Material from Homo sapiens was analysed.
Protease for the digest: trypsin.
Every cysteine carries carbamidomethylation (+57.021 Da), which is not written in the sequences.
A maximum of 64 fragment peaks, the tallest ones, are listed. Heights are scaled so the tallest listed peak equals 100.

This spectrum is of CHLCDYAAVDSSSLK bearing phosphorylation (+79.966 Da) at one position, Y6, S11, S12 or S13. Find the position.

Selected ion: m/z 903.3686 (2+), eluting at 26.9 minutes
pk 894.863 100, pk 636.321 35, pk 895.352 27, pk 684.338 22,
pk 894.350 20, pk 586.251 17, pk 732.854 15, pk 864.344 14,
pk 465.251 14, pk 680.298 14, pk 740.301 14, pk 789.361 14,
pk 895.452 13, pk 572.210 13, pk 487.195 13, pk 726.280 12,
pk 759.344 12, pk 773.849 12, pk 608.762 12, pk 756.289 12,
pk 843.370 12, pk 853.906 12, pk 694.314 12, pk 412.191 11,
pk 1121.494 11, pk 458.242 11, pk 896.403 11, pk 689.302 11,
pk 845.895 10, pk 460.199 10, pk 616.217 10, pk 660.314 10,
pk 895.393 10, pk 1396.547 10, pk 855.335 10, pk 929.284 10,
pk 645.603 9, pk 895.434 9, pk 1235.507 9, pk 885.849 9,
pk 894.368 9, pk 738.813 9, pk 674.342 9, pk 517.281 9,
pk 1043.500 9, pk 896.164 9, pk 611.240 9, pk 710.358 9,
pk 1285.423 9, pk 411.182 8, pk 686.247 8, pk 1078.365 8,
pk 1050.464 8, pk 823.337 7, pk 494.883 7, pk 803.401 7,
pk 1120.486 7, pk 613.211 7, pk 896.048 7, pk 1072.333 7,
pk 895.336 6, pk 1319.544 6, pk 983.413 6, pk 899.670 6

Y6, not S11, is consistent with y(6) at 636.321, b(6) at 929.284 and b(10) at 1285.423. Y6 accounts for y(6) at 636.321, b(6) at 929.284 and b(10) at 1285.423, which S12 cannot do. Y6 fits y(6) at 636.321, b(6) at 929.284 and b(10) at 1285.423; the alternative, S13, fails to. Site assignment: Y6 (CHLCDY[Phospho]AAVDSSSLK).

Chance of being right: 99%
Matched peaks: 411.182 is b(3), 636.321 is y(6), 686.247 is b(5), 823.337 is y(14)++, 894.368 is prec-H2O++, 894.863 is prec-NH3++, 929.284 is b(6), 1120.486 is y(10), 1235.507 is y(11), 1285.423 is b(10)